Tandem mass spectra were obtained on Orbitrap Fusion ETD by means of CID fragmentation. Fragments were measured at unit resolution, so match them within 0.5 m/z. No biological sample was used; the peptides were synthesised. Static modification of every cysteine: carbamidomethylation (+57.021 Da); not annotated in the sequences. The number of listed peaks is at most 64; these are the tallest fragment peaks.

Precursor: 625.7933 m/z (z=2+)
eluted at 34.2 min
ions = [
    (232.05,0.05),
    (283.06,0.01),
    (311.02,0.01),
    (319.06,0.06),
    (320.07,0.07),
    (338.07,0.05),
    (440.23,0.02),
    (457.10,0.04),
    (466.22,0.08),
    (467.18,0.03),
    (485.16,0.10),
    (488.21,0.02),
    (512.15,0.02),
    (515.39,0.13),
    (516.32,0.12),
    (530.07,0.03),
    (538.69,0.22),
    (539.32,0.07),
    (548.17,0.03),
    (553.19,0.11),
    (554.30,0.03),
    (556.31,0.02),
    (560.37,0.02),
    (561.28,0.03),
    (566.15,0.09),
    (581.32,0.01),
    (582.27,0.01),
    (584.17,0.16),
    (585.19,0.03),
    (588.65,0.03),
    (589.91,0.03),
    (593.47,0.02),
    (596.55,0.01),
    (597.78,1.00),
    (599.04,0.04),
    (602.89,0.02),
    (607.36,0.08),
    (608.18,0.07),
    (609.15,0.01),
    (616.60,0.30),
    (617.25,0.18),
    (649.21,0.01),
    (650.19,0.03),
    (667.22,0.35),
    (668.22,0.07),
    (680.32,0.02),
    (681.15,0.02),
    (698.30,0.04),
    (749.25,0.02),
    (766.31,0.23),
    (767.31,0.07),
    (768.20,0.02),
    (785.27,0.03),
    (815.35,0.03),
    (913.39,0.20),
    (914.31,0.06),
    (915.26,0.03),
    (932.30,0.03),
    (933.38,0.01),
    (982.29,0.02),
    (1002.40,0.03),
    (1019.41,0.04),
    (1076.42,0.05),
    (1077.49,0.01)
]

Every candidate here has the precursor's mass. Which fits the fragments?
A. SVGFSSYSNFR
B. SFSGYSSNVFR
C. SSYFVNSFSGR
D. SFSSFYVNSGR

The answer is C, SSYFVNSFSGR. Matched b and y fragment ions: 3 for A, 2 for B, 18 for C and 7 for D.

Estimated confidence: near certain, 99%
What each peak is: 232.05 = y2, 319.06 = y3, 320.07 = b3-H2O, 338.07 = b3, 457.10 = a4, 466.22 = y4, 485.16 = b4, 538.69 = y9(2+), 553.19 = y5, 554.30 = y5 13C, 566.15 = b5-H2O, 584.17 = b5, 585.19 = b5 13C, 616.60 = p-H2O(2+), 650.19 = y6-NH3, 667.22 = y6, 668.22 = y6 13C, 698.30 = b6, 749.25 = y7-NH3, 766.31 = y7, 785.27 = b7, 913.39 = y8, 932.30 = b8, 933.38 = b8 13C, 1002.40 = b9-NH3, 1019.41 = b9